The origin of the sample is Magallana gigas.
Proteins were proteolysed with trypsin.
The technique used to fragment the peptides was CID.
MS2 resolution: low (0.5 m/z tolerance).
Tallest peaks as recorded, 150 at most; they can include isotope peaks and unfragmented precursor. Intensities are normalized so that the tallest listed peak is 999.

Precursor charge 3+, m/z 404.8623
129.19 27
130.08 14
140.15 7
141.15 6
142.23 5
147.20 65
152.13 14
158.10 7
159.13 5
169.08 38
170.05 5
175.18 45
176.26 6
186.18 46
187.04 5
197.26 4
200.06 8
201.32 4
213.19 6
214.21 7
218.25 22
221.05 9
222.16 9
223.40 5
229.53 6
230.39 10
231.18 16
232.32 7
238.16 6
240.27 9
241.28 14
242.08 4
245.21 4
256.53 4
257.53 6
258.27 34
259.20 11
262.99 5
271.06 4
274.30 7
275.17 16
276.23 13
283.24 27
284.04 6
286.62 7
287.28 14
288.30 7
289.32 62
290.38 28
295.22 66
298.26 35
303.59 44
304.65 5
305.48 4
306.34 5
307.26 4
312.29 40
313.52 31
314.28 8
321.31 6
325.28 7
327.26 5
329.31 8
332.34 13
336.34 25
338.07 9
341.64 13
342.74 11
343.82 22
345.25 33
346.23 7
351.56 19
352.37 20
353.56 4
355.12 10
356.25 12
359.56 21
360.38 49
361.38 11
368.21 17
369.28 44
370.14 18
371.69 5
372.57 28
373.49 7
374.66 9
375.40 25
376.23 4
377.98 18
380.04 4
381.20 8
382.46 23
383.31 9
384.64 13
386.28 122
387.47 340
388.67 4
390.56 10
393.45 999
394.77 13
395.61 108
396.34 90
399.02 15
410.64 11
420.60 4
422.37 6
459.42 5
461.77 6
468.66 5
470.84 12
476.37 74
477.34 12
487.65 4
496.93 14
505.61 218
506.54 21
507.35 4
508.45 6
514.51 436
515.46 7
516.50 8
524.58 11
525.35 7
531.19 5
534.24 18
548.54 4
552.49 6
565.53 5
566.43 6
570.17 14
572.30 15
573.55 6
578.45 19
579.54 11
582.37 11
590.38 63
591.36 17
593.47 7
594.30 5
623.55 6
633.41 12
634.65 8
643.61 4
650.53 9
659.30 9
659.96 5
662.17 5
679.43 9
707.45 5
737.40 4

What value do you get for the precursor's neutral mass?
The m/z less the proton mass (1.00728), all multiplied by 3, is 1211.565 Da.

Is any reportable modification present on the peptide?
No, none.

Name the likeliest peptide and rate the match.
GQSHNVNTNNK
Estimated probability: 0.99

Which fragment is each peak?
y1-H2O+ (129.19); y1+ (147.20); b2+ (186.18); b6++ (312.29); y6++ (345.25); b7++ (369.28); y3+ (375.40); y3+ isotope (376.23); y10+++ (386.28); y7-H2O++ (393.45); y4+ (476.37); y4+ isotope (477.34); y9-H2O++ (505.61); y9++ (514.51); y5+ (590.38); y5+ isotope (591.36)